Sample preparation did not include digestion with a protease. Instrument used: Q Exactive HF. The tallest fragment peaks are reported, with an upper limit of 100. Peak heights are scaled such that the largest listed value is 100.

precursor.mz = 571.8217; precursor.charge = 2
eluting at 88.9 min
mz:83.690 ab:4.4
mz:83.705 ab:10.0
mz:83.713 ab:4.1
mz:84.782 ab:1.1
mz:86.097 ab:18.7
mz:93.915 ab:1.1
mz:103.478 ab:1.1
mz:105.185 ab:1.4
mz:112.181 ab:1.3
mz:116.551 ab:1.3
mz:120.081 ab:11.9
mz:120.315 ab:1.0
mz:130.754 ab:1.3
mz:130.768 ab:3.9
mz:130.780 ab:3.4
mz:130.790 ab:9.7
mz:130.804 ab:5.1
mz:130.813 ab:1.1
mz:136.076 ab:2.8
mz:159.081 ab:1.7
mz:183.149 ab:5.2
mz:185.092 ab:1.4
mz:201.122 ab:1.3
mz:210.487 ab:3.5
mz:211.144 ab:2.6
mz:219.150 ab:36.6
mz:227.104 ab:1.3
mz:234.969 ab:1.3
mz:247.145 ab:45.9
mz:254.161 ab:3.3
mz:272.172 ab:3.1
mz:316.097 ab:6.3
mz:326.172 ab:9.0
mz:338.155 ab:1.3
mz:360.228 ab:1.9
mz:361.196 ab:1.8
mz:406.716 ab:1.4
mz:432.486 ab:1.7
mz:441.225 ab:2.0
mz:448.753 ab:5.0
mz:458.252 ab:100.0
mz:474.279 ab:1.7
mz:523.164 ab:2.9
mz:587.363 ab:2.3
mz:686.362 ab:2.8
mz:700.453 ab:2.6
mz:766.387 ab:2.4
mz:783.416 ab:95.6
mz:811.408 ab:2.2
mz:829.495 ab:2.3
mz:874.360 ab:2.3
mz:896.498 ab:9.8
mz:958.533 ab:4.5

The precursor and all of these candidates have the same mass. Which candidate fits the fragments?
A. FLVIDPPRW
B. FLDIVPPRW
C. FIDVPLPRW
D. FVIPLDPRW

The answer is D. Matched b and y ions stand at 4 for A, 2 for B, 2 for C and 8 for D.

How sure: confident, 99%
Assigned peaks:
Imm-L/I: 86.10
Imm-F: 120.08
internal IP-28: 183.15
internal IP: 211.14
a2: 219.15
b2: 247.15
internal PR: 254.16
internal PLD: 326.17
b3: 360.23
y2: 361.20
y3-17: 441.23
y7^2: 448.75
y3: 458.25
y5: 686.36
y6-17: 766.39
y6: 783.42
y7: 896.50